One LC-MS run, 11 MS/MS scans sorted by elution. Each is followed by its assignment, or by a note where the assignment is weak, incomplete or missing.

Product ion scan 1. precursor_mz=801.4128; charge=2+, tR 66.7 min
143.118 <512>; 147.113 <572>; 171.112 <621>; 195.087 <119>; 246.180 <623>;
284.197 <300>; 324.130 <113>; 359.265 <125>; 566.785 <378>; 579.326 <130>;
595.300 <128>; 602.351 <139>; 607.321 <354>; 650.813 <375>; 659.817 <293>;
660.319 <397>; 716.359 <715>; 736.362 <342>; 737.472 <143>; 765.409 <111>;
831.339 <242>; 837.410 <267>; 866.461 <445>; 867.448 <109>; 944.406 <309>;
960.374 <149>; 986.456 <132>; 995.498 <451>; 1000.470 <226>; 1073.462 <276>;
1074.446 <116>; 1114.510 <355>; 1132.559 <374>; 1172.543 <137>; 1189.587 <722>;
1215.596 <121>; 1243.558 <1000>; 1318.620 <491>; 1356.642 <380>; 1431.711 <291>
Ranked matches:
1. AVIEGHETYNEIVK	99%
Matched intensity: 87%; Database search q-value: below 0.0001
Matched peaks:
143.118 <512> [a2]; 147.113 <572> [y1]; 171.112 <621> [b2]; 195.087 <119> [int(GH)]; 246.180 <623> [y2];
284.197 <300> [b3]; 324.130 <113> [int(EGH)]; 359.265 <125> [y3]; 566.785 <378> [y9++]; 579.326 <130> [a6];
595.300 <128> [y10++]; 602.351 <139> [y5]; 607.321 <354> [b6]; 650.813 <375> [y11-H2O++]; 659.817 <293> [y11++];
660.319 <397> [y11++ isotope]; 716.359 <715> [y12++]; 736.362 <342> [b7]; 737.472 <143> [?]; 765.409 <111> [y6];
831.339 <242> [?]; 837.410 <267> [b8]; 866.461 <445> [y7]; 867.448 <109> [?]; 944.406 <309> [?];
960.374 <149> [?]; 986.456 <132> [?]; 995.498 <451> [y8]; 1000.470 <226> [b9]; 1073.462 <276> [?];
1074.446 <116> [?]; 1114.510 <355> [b10]; 1132.559 <374> [y9]; 1172.543 <137> [?]; 1189.587 <722> [y10];
1215.596 <121> [?]; 1243.558 <1000> [b11]; 1318.620 <491> [y11]; 1356.642 <380> [b12]; 1431.711 <291> [y12]

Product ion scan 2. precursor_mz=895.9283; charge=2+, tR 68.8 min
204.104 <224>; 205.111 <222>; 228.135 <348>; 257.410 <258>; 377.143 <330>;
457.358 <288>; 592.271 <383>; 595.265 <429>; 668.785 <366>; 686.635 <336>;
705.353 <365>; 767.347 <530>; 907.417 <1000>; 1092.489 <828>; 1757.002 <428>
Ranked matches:
1. LNTGNAQNAAMLSGDSAR	90%
Matched intensity: 33%; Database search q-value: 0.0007
Matched peaks:
204.104 <224> [?]; 205.111 <222> [?]; 228.135 <348> [b2]; 257.410 <258> [?]; 377.143 <330> [?];
457.358 <288> [?]; 592.271 <383> [y6]; 595.265 <429> [?]; 668.785 <366> [?]; 686.635 <336> [?];
705.353 <365> [y7]; 767.347 <530> [?]; 907.417 <1000> [y9]; 1092.489 <828> [?]; 1757.002 <428> [?]

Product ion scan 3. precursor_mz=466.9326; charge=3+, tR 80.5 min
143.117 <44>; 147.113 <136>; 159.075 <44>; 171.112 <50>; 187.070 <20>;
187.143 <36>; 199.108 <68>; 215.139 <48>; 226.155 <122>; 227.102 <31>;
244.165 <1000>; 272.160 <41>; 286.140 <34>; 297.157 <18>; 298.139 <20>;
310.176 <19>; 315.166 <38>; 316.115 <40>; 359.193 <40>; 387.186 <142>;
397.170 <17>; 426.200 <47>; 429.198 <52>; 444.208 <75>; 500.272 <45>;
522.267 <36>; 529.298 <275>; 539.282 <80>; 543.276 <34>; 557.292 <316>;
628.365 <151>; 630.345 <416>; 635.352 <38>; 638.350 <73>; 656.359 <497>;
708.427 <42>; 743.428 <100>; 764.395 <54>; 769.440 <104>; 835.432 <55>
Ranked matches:
1. KGEELVITGIDPK	99%
Matched intensity: 90%; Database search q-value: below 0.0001
Matched peaks:
143.117 <44> [int(GI-CO)]; 147.113 <136> [y1]; 159.075 <44> [int(TG)]; 171.112 <50> [int(GI)]; 187.070 <20> [int(GE)];
187.143 <36> [int(IT-CO)]; 199.108 <68> [?]; 215.139 <48> [int(IT)]; 226.155 <122> [y2-H2O]; 227.102 <31> [?];
244.165 <1000> [y2]; 272.160 <41> [int(ITG)]; 286.140 <34> [int(GID)]; 297.157 <18> [b3-H2O]; 298.139 <20> [b3-NH3];
310.176 <19> [?]; 315.166 <38> [b3]; 316.115 <40> [int(GEE)]; 359.193 <40> [y3]; 387.186 <142> [int(TGID)];
397.170 <17> [?]; 426.200 <47> [b4-H2O]; 429.198 <52> [int(GEEL)]; 444.208 <75> [b4]; 500.272 <45> [?];
522.267 <36> [?]; 529.298 <275> [y5]; 539.282 <80> [b5-H2O]; 543.276 <34> [?]; 557.292 <316> [b5];
628.365 <151> [a6]; 630.345 <416> [y6]; 635.352 <38> [?]; 638.350 <73> [b6-H2O]; 656.359 <497> [b6];
708.427 <42> [?]; 743.428 <100> [y7]; 764.395 <54> [?]; 769.440 <104> [b7]; 835.432 <55> [?]

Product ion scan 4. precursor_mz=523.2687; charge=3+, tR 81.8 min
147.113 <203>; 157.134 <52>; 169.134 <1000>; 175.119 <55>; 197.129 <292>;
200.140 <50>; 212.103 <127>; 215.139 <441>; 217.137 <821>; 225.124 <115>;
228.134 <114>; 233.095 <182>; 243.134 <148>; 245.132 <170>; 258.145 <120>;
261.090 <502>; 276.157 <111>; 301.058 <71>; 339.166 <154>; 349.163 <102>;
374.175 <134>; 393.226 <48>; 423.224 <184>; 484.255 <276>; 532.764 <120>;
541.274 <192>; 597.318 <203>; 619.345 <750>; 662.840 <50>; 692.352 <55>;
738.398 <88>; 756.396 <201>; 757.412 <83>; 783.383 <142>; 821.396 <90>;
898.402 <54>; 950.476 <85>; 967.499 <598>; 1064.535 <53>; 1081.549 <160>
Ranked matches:
1. IMEINPNHPVFEK	99%
Matched intensity: 85%; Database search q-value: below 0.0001
Matched peaks:
147.113 <203> [y1]; 157.134 <52> [?]; 169.134 <1000> [int(PV-CO)]; 175.119 <55> [?]; 197.129 <292> [int(PV)];
200.140 <50> [int(IN-CO)]; 212.103 <127> [int(NP)]; 215.139 <441> [int(EI-CO)]; 217.137 <821> [a2]; 225.124 <115> [int(EI-H2O)];
228.134 <114> [int(IN)]; 233.095 <182> [int(ME-CO)]; 243.134 <148> [int(EI)]; 245.132 <170> [b2]; 258.145 <120> [y2-H2O];
261.090 <502> [int(ME)]; 276.157 <111> [y2]; 301.058 <71> [?]; 339.166 <154> [?]; 349.163 <102> [int(PNH)];
374.175 <134> [b3]; 393.226 <48> [?]; 423.224 <184> [y3]; 484.255 <276> [y8++]; 532.764 <120> [y9-NH3++];
541.274 <192> [y9++]; 597.318 <203> [?]; 619.345 <750> [y5]; 662.840 <50> [?]; 692.352 <55> [int(PNHPVF)];
738.398 <88> [y6-H2O]; 756.396 <201> [?]; 757.412 <83> [?]; 783.383 <142> [?]; 821.396 <90> [?];
898.402 <54> [?]; 950.476 <85> [y8-NH3]; 967.499 <598> [y8]; 1064.535 <53> [?]; 1081.549 <160> [y9]
Apparently also in the isolation window: M[+15.9949]DGEGFFAR, charge 2, m/z 523.22; its peaks: y1 (175.119), y3 (393.226), y5 (597.318), y7 (783.383), y8 (898.402)

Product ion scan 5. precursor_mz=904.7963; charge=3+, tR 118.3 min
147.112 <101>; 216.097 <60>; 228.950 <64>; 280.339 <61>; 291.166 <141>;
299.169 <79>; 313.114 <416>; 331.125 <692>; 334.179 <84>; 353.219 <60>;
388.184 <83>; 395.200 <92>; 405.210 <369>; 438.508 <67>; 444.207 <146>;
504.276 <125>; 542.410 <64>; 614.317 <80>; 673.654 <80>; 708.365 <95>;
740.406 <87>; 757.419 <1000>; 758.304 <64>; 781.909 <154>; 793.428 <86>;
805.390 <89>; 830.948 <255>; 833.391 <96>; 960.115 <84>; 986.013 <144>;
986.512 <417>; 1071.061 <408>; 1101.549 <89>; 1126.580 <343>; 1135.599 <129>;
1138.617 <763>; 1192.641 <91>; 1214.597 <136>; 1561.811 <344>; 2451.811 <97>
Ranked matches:
1. DSQIQGLYFVGAGTHPGAGVPGVVNSGK	90%
Matched intensity: 74%; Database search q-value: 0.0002
Matched peaks:
147.112 <101> [y1]; 216.097 <60> [int(SQ)]; 228.950 <64> [?]; 280.339 <61> [?]; 291.166 <141> [y3];
299.169 <79> [int(IQG)]; 313.114 <416> [b3-H2O]; 331.125 <692> [b3]; 334.179 <84> [int(GLY)]; 353.219 <60> [int(VPGV)];
388.184 <83> [y4-NH3]; 395.200 <92> [?]; 405.210 <369> [y4]; 438.508 <67> [?]; 444.207 <146> [b4];
504.276 <125> [y5]; 542.410 <64> [?]; 614.317 <80> [?]; 673.654 <80> [?]; 708.365 <95> [y16-H2O++];
740.406 <87> [y8-NH3]; 757.419 <1000> [y8]; 758.304 <64> [?]; 781.909 <154> [?]; 793.428 <86> [?];
805.390 <89> [?]; 830.948 <255> [y19++]; 833.391 <96> [?]; 960.115 <84> [?]; 986.013 <144> [y21++];
986.512 <417> [?]; 1071.061 <408> [y23++]; 1101.549 <89> [?]; 1126.580 <343> [y24-NH3++]; 1135.599 <129> [?];
1138.617 <763> [y13]; 1192.641 <91> [?]; 1214.597 <136> [?]; 1561.811 <344> [y18]; 2451.811 <97> [?]

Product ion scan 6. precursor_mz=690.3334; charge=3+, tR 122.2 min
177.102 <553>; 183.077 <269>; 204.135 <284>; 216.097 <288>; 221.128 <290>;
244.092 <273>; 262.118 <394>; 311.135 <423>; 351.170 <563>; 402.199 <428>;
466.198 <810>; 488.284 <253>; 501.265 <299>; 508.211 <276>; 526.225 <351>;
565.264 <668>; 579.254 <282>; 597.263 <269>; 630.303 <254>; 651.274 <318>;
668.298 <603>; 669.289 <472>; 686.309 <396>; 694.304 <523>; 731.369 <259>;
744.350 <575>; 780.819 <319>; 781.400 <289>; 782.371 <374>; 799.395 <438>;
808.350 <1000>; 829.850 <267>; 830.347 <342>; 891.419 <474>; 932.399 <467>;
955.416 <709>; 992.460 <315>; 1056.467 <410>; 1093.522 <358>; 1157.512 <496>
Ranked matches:
1. EAQNTAALLTTFNEVDM[+15.9949]GK	99%
Matched intensity: 75%; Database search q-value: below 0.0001
Matched peaks:
177.102 <553> [?]; 183.077 <269> [b2-H2O]; 204.135 <284> [y2]; 216.097 <288> [int(NT)]; 221.128 <290> [?];
244.092 <273> [int(NE)]; 262.118 <394> [int(FN)]; 311.135 <423> [b3-H2O]; 351.170 <563> [y3]; 402.199 <428> [y4-CH4SO];
466.198 <810> [y4]; 488.284 <253> [?]; 501.265 <299> [y5-CH4SO]; 508.211 <276> [?]; 526.225 <351> [b5-H2O];
565.264 <668> [y5]; 579.254 <282> [y10++]; 597.263 <269> [b6-H2O]; 630.303 <254> [?]; 651.274 <318> [?];
668.298 <603> [b7-H2O]; 669.289 <472> [b7-NH3]; 686.309 <396> [b7]; 694.304 <523> [y6]; 731.369 <259> [?];
744.350 <575> [y7-CH4SO]; 780.819 <319> [?]; 781.400 <289> [?]; 782.371 <374> [b8-NH3]; 799.395 <438> [b8];
808.350 <1000> [y7]; 829.850 <267> [?]; 830.347 <342> [?]; 891.419 <474> [y8-CH4SO]; 932.399 <467> [?];
955.416 <709> [y8]; 992.460 <315> [?]; 1056.467 <410> [y9]; 1093.522 <358> [y10-CH4SO]; 1157.512 <496> [y10]

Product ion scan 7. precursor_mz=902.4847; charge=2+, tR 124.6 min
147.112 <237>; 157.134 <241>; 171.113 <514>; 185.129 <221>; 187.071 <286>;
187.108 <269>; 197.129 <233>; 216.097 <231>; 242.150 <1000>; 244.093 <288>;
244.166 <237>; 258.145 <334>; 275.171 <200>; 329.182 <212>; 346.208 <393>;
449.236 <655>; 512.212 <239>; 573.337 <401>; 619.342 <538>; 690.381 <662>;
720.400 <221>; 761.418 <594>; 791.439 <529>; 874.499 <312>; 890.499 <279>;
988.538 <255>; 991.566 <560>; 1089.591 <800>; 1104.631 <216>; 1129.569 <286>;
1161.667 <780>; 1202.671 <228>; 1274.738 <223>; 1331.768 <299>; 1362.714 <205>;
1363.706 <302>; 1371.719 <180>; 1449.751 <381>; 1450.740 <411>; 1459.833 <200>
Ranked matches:
1. VAALSC[+57.0215]ITNLAAGISSQK	98%
Matched intensity: 55%; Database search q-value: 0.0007
Matched peaks:
147.112 <237> [y1]; 157.134 <241> [int(AL-CO)]; 171.113 <514> [b2]; 185.129 <221> [int(AL)]; 187.071 <286> [?];
187.108 <269> [?]; 197.129 <233> [?]; 216.097 <231> [int(TN)]; 242.150 <1000> [b3]; 244.093 <288> [?];
244.166 <237> [?]; 258.145 <334> [y2-NH3]; 275.171 <200> [y2]; 329.182 <212> [int(ITN)]; 346.208 <393> [?];
449.236 <655> [y4]; 512.212 <239> [?]; 573.337 <401> [?]; 619.342 <538> [y6]; 690.381 <662> [y7];
720.400 <221> [?]; 761.418 <594> [y8]; 791.439 <529> [?]; 874.499 <312> [y9]; 890.499 <279> [?];
988.538 <255> [y10]; 991.566 <560> [?]; 1089.591 <800> [y11]; 1104.631 <216> [?]; 1129.569 <286> [?];
1161.667 <780> [?]; 1202.671 <228> [y12]; 1274.738 <223> [?]; 1331.768 <299> [?]; 1362.714 <205> [y13];
1363.706 <302> [y13 isotope]; 1371.719 <180> [?]; 1449.751 <381> [y14]; 1450.740 <411> [?]; 1459.833 <200> [?]

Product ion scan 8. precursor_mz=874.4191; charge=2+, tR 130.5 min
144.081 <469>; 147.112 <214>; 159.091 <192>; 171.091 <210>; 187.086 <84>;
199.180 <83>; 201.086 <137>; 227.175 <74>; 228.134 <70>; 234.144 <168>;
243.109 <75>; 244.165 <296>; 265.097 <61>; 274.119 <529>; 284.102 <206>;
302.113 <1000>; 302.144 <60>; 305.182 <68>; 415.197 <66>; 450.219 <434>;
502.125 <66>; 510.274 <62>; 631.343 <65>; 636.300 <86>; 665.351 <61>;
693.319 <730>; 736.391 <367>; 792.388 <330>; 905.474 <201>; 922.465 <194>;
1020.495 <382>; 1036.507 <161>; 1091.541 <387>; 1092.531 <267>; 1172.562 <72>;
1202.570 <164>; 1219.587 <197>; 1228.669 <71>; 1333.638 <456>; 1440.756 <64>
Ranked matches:
1. DWINQADIVGWSESK	50%
2. DWINQADLVGWSESK	50%
Matched peaks under the best match:
144.081 <469> [?]; 147.112 <214> [y1]; 159.091 <192> [imm W]; 171.091 <210> [?]; 187.086 <84> [?];
199.180 <83> [?]; 201.086 <137> [?]; 227.175 <74> [?]; 228.134 <70> [int(IN)]; 234.144 <168> [y2];
243.109 <75> [int(NQ)]; 244.165 <296> [?]; 265.097 <61> [?]; 274.119 <529> [a2]; 284.102 <206> [b2-H2O];
302.113 <1000> [b2]; 302.144 <60> [?]; 305.182 <68> [?]; 415.197 <66> [b3]; 450.219 <434> [y4];
502.125 <66> [?]; 510.274 <62> [?]; 631.343 <65> [?]; 636.300 <86> [y5]; 665.351 <61> [?];
693.319 <730> [y6]; 736.391 <367> [?]; 792.388 <330> [y7]; 905.474 <201> [y8]; 922.465 <194> [?];
1020.495 <382> [y9]; 1036.507 <161> [?]; 1091.541 <387> [y10]; 1092.531 <267> [?]; 1172.562 <72> [?];
1202.570 <164> [y11-NH3]; 1219.587 <197> [y11]; 1228.669 <71> [?]; 1333.638 <456> [y12]; 1440.756 <64> [?]

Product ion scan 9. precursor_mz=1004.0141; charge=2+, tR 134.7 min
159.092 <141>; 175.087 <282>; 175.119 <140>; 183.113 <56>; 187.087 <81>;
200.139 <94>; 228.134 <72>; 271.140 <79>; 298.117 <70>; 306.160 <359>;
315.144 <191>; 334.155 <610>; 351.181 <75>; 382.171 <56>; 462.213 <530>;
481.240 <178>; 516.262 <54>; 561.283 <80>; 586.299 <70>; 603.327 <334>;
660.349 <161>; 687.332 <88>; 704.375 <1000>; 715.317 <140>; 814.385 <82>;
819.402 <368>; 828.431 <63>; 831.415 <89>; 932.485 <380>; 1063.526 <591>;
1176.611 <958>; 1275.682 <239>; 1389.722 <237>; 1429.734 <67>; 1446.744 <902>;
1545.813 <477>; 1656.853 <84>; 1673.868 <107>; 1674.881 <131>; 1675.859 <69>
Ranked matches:
1. FWQVGNVLMLDTPTMVR	99%
Matched intensity: 87%; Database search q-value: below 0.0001
Matched peaks:
159.092 <141> [imm W]; 175.087 <282> [?]; 175.119 <140> [y1]; 183.113 <56> [?]; 187.087 <81> [?];
200.139 <94> [int(QV-CO)]; 228.134 <72> [int(QV)]; 271.140 <79> [int(VGN)]; 298.117 <70> [?]; 306.160 <359> [a2];
315.144 <191> [int(WQ)]; 334.155 <610> [b2]; 351.181 <75> [?]; 382.171 <56> [?]; 462.213 <530> [b3];
481.240 <178> [?]; 516.262 <54> [?]; 561.283 <80> [b4]; 586.299 <70> [y5-NH3]; 603.327 <334> [y5];
660.349 <161> [?]; 687.332 <88> [?]; 704.375 <1000> [y6]; 715.317 <140> [b6-NH3]; 814.385 <82> [b7-NH3];
819.402 <368> [y7]; 828.431 <63> [y15-H2O++]; 831.415 <89> [b7]; 932.485 <380> [y8]; 1063.526 <591> [y9];
1176.611 <958> [y10]; 1275.682 <239> [y11]; 1389.722 <237> [y12]; 1429.734 <67> [?]; 1446.744 <902> [y13];
1545.813 <477> [y14]; 1656.853 <84> [y15-NH3]; 1673.868 <107> [y15]; 1674.881 <131> [y15 isotope]; 1675.859 <69> [?]

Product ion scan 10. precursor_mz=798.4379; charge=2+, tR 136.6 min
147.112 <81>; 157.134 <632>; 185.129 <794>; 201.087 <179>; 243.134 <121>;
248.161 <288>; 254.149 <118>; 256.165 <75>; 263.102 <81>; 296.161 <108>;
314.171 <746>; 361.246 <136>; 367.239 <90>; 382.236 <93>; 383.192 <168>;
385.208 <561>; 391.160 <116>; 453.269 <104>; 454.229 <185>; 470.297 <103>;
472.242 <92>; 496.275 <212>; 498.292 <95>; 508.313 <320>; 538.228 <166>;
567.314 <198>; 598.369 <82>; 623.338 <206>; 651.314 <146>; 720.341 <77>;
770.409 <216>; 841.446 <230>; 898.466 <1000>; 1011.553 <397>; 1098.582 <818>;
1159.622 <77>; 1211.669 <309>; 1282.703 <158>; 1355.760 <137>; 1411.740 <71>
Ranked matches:
1. ALEALSLGAFDFITK	99%
Matched intensity: 81%; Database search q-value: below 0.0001
Matched peaks:
147.112 <81> [y1]; 157.134 <632> [a2]; 185.129 <794> [b2]; 201.087 <179> [int(EA)]; 243.134 <121> [int(LE)];
248.161 <288> [y2]; 254.149 <118> [?]; 256.165 <75> [?]; 263.102 <81> [int(FD)]; 296.161 <108> [b3-H2O];
314.171 <746> [b3]; 361.246 <136> [y3]; 367.239 <90> [?]; 382.236 <93> [?]; 383.192 <168> [?];
385.208 <561> [b4]; 391.160 <116> [int(GAFD)]; 453.269 <104> [?]; 454.229 <185> [?]; 470.297 <103> [a5];
472.242 <92> [?]; 496.275 <212> [?]; 498.292 <95> [b5]; 508.313 <320> [y4]; 538.228 <166> [?];
567.314 <198> [b6-H2O]; 598.369 <82> [?]; 623.338 <206> [y5]; 651.314 <146> [?]; 720.341 <77> [?];
770.409 <216> [y6]; 841.446 <230> [y7]; 898.466 <1000> [y8]; 1011.553 <397> [y9]; 1098.582 <818> [y10];
1159.622 <77> [?]; 1211.669 <309> [y11]; 1282.703 <158> [y12]; 1355.760 <137> [?]; 1411.740 <71> [y13]

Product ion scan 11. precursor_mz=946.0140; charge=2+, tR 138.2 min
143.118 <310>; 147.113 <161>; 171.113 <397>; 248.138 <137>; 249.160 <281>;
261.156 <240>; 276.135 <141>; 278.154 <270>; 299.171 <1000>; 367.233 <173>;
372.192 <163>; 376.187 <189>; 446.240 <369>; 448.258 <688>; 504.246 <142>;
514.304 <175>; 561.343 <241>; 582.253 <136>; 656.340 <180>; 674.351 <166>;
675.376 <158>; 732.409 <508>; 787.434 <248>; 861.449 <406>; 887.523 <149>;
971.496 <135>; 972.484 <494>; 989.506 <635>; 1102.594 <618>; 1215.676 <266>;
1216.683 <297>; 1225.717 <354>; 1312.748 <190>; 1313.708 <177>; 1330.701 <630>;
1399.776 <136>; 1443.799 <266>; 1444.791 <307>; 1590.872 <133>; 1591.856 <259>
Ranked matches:
1. YINTSSPLQSVVDLLGGK	90%
Matched intensity: 13%; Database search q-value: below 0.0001
Matched peaks:
143.118 <310> [?]; 147.113 <161> [y1]; 171.113 <397> [?]; 248.138 <137> [?]; 249.160 <281> [a2];
261.156 <240> [y3]; 276.135 <141> [?]; 278.154 <270> [?]; 299.171 <1000> [?]; 367.233 <173> [?];
372.192 <163> [?]; 376.187 <189> [?]; 446.240 <369> [?]; 448.258 <688> [?]; 504.246 <142> [?];
514.304 <175> [?]; 561.343 <241> [?]; 582.253 <136> [?]; 656.340 <180> [?]; 674.351 <166> [?];
675.376 <158> [?]; 732.409 <508> [?]; 787.434 <248> [?]; 861.449 <406> [?]; 887.523 <149> [y9];
971.496 <135> [?]; 972.484 <494> [?]; 989.506 <635> [?]; 1102.594 <618> [?]; 1215.676 <266> [?];
1216.683 <297> [?]; 1225.717 <354> [y12]; 1312.748 <190> [y13]; 1313.708 <177> [?]; 1330.701 <630> [?];
1399.776 <136> [y14]; 1443.799 <266> [?]; 1444.791 <307> [?]; 1590.872 <133> [?]; 1591.856 <259> [?]

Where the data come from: Sample details: organism: Bdellovibrio bacteriovorus; material: cells; extract: whole cell extract; method: Q Exactive, HCD, 120 min gradient. The proteins had been digested by trypsin. Method used for fragmentation: HCD.